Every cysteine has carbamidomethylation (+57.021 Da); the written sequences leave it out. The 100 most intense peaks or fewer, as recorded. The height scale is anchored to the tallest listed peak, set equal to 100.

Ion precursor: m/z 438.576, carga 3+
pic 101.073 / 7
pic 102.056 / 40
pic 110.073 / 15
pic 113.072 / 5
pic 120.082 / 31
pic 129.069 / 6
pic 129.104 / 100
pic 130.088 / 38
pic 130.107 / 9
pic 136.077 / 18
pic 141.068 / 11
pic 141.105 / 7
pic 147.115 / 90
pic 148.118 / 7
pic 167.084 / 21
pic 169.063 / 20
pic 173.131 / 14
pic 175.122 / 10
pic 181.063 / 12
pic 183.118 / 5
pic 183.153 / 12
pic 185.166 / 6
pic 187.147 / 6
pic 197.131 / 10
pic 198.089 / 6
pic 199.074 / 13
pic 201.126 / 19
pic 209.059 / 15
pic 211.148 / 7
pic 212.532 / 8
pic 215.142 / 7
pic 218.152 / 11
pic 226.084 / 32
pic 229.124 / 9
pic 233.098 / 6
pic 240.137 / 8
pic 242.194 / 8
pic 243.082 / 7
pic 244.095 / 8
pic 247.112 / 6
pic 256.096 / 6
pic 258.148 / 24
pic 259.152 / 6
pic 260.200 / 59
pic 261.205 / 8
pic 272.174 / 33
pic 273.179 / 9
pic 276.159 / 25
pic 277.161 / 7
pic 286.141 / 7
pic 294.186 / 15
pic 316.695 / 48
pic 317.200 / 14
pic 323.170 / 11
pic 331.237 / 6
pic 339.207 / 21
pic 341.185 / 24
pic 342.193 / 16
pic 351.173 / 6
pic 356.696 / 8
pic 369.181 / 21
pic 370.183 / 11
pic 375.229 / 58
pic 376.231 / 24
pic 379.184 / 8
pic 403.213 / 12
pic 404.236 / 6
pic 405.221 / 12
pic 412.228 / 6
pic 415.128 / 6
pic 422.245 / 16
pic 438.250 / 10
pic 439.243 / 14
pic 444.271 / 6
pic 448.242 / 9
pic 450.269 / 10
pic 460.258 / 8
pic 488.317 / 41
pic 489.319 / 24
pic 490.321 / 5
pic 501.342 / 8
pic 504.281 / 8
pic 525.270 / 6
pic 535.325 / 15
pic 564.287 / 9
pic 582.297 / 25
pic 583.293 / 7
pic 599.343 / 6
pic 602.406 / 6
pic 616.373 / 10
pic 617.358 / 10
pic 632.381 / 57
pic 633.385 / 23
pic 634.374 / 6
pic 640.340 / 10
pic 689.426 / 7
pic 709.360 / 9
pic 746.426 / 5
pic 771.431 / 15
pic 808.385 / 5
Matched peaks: 147.115 [y1] | 260.200 [y2] | 375.229 [y3] | 488.317 [y4] | 617.358 [y5] | 771.431 [y7] | 450.269 [y8^2+] | 129.104 [y1-H2O] | 130.088 [y1-NH3] | 599.343 [y5-H2O] | 169.063 [b2-H2O] | 525.270 [b5-H2O] | 582.297 [b6-H2O] | 102.056 [a1] | 286.141 [internal-GDL] | 130.107 [y1-H2O isotope] | 148.118 [y1 isotope] | 261.205 [y2 isotope] | 376.231 [y3 isotope] | 489.319 [y4 isotope] | 490.321 [y4 2nd isotope]
Proposed peptides:
1. EGDLKGPEIDIK | very strong, 99%
Monoisotopic mass: 1312.6874 Da; Explained intensity: 38%; Source protein: Neuroblast differentiation-associated protein AHNAK (AHNAK, Q09666); Organism: Homo sapiens; Observed mass: 1312.706 Da; Specificity: one end was not made by the enzyme

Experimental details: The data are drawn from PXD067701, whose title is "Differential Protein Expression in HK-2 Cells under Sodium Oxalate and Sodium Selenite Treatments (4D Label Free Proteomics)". Sample origin: Homo sapiens. Recorded for this sample: strain: HK-2; material: cells. Proteins were proteolysed with trypsin. The mass spectrometer used was Q Exactive, with HCD as the fragmentation method.